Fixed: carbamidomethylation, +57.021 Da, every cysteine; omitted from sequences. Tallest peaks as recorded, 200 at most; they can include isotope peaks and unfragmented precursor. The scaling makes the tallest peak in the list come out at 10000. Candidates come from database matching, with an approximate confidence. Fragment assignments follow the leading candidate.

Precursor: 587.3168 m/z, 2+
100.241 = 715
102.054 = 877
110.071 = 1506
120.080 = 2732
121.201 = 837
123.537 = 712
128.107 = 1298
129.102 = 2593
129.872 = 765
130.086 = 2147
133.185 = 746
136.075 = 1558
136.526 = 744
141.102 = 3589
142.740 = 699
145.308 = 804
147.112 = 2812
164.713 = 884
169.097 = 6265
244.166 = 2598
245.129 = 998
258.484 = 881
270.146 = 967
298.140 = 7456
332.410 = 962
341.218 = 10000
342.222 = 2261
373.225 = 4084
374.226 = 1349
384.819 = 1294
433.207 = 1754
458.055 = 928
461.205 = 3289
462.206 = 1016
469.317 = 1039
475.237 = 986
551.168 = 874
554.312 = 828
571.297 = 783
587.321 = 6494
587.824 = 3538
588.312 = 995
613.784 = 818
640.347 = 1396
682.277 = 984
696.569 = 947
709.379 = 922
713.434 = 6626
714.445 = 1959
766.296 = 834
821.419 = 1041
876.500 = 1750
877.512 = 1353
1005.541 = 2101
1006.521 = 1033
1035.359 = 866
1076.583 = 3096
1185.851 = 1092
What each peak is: 147.112 y1, 244.166 y2, 341.218 y3, 469.317 y4, 713.434 y6, 876.500 y7, 1005.541 y8, 1076.583 y9, 169.097 b2, 298.140 b3, 461.205 b4, 129.102 y1-H2O, 130.086 y1-NH3, 141.102 a2, 270.146 a3, 433.207 a4, 587.321 prec^2, 245.129 int(PF), 373.225 int(PFK), 102.054 immonium E, 120.080 immonium F, 136.075 immonium Y, 342.222 y3+i, 374.226 int(PFK)+i, 462.206 b4+i, 587.824 prec^2+i
Candidate: PAEYPFKPPK
How sure: 0.99
Elemental formula: C58H84N12O14
Calculated monoisotopic mass: 1172.6230 Da
Share of listed intensity explained: 72%
Protein match: Ubiquitin-conjugating enzyme E2 L3 (UBE2L3, P68036)
Residues: 58-67
Species: Homo sapiens

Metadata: The sample material stems from Homo sapiens. Peptide fragmentation: HCD.